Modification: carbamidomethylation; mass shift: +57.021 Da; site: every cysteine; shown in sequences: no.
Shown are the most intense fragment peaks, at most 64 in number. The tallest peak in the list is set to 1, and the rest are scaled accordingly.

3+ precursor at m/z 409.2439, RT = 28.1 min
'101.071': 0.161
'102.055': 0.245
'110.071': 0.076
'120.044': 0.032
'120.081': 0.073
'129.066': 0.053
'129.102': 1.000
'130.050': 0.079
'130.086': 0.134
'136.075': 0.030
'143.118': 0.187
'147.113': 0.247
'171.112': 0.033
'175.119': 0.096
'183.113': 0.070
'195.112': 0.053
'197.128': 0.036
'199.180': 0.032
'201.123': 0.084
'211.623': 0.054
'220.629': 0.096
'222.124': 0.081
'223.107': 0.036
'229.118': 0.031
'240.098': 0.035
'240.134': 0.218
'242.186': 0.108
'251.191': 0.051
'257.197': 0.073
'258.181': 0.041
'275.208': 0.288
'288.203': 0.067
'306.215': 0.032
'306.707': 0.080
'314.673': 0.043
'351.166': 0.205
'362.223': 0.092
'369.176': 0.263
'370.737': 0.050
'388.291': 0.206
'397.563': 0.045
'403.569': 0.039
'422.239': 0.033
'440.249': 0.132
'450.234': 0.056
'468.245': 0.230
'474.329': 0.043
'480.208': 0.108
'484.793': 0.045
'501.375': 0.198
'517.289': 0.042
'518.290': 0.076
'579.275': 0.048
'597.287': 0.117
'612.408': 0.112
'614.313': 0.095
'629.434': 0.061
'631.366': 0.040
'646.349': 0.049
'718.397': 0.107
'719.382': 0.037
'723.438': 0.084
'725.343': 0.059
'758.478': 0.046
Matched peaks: imm Q = 101.071, imm E = 102.055, y1-H2O = 129.102, y1-NH3 = 130.086, y1 = 147.113, internal-EV-CO = 201.123, b2-H2O = 222.124, b2-NH3 = 223.107, internal-EV = 229.118, b2 = 240.134, internal-IK = 242.186, y4^2 = 251.191, y2-H2O = 257.197, y2-NH3 = 258.181, y2 = 275.208, y5-NH3^2 = 306.707, b3-H2O = 351.166, b3 = 369.176, y6-H2O^2 = 370.737, y3 = 388.291, p-NH3^3 = 403.569, a4 = 440.249, b4-H2O = 450.234, b4 = 468.245, y8-H2O^2 = 484.793, y4 = 501.375, b5-H2O = 579.275, b5 = 597.287, y5-NH3 = 612.408, y5 = 629.434, b6 = 725.343, y6 = 758.478
Sequence: (-17.03)-QKEVEQLIKK
Est. probability: 0.99
Not ruled out: none close
Molecular formula: C55H96N14O17; Precursor error: +1.7 ppm; Matched intensity: 70%; Bond coverage: 8 of 9; Species: Homo sapiens; Precursor neutral mass: 1224.710 Da; Order not shown by the fragments: Q1-K2

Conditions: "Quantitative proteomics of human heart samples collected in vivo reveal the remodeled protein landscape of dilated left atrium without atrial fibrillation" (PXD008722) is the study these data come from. The sample analysed here came from Homo sapiens. Experimental condition: material: right atrium biopsy; clinical group: mitral valve regurgitation; fraction: 10. Cleaved with trypsin. Tandem mass spectra were obtained on Q Exactive by means of HCD fragmentation.